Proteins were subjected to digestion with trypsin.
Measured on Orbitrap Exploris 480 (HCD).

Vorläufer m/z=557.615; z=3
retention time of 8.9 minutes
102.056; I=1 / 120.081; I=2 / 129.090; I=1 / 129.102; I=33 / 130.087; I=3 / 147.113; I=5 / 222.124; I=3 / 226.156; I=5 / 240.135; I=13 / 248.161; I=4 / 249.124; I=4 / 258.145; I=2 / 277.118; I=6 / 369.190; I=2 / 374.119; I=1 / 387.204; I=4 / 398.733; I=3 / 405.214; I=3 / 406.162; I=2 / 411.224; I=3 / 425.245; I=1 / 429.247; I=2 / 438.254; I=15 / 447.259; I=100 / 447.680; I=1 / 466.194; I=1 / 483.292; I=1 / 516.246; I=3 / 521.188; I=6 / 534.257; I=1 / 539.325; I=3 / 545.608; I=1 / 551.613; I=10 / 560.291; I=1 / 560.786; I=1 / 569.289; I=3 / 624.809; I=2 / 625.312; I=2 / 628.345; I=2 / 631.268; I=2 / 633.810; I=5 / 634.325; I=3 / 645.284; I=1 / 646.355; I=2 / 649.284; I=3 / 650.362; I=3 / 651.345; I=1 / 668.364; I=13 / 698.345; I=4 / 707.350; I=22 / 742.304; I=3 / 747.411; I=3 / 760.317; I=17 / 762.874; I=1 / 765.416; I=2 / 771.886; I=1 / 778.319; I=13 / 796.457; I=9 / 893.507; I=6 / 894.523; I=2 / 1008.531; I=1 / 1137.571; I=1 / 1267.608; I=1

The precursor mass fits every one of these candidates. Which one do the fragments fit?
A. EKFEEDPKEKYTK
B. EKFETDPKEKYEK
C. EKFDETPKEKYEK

Option A, EKFEEDPKEKYTK.

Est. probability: 99%
Marked peaks: {"y7(2+)": 447.259, "y1-18": 129.102, "y11(2+)": 707.350, "b6-18": 760.317, "y7-18(2+)": 438.254, "y5": 668.364, "b6": 778.319, "b2-18": 240.135, "precursor-18(3+)": 551.613, "y6": 796.457, "y7": 893.507, "FE internal": 277.118, "FEED internal": 521.188, "y10(2+)": 633.810, "y1": 147.113, "PK internal": 226.156, "y11-18(2+)": 698.345, "y2": 248.161, "b3-18": 387.204, "FE-28 internal": 249.124, "y6(2+)": 398.733, "y9(2+)": 569.289, "y4": 539.325, "b4-18": 516.246, "y1-17": 130.087, "y3": 411.224, "b3": 405.214, "immonium F": 120.081, "y10-18(2+) isotope": 625.312, "FEE internal": 406.162, "y10-18(2+)": 624.809, "PKEKY internal": 646.355, "b2": 258.145, "PKEK internal": 483.292, "b4": 534.257, "y9-18(2+)": 560.291, "y9-17(2+)": 560.786, "b5-18": 645.284, "EED internal": 374.119, "y9": 1137.571, "a1": 102.056, "y8": 1008.531, "b12(2+)": 762.874}